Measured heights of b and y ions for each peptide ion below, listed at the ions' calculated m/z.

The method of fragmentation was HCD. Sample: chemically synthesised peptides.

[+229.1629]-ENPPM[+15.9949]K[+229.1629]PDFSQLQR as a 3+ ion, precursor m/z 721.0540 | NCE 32
175.119 45 y1
359.213 45 b1
473.256 82 b2
570.308 9 b3
586.331 36 b6++
674.383 9 y9++
692.371 45 b8++
778.421 100 y6
796.427 9 y11++
844.953 36 y12++
873.450 18 b11++
893.448 9 y7
901.975 18 y13++
929.992 9 b12++
990.500 55 y8
994.022 18 b13++

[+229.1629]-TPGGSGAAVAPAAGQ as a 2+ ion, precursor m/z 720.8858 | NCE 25
147.076 10 y1
204.098 9 y2
275.135 11 y3
331.218 4 b1
346.172 2 y4
443.225 100 y5
514.262 31 y6
613.330 1 y7
629.346 1 b5
757.404 4 b7
828.441 13 b8
927.510 39 b9
998.547 85 b10
1166.637 6 b12
1237.674 5 b13
1294.695 4 b14

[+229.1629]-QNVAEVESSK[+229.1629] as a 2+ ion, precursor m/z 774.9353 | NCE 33
358.229 73 b1
376.276 39 y1
463.308 27 y2
472.272 73 b2
550.340 67 y3
571.340 76 b3
642.377 58 b4
679.382 71 y4
771.420 86 b5
778.451 67 y5
870.488 49 b6
907.493 44 y6
978.531 100 y7
999.531 49 b7
1077.599 33 y8
1086.563 11 b8
1191.642 78 y9

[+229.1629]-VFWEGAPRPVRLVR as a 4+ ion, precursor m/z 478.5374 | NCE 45
175.119 54 y1
274.187 7 y2
329.239 100 b1
331.554 4 y8+++
355.233 1 y9+++
370.250 21 y6++
374.240 9 y10+++
387.271 11 y3
476.307 81 b2
479.281 2 y12+++
496.827 3 y8++
560.857 6 y10++
662.386 21 b3
718.418 5 y12++
739.494 6 y6
762.935 2 b11++
791.429 6 b4
791.952 2 y13++
848.450 6 b5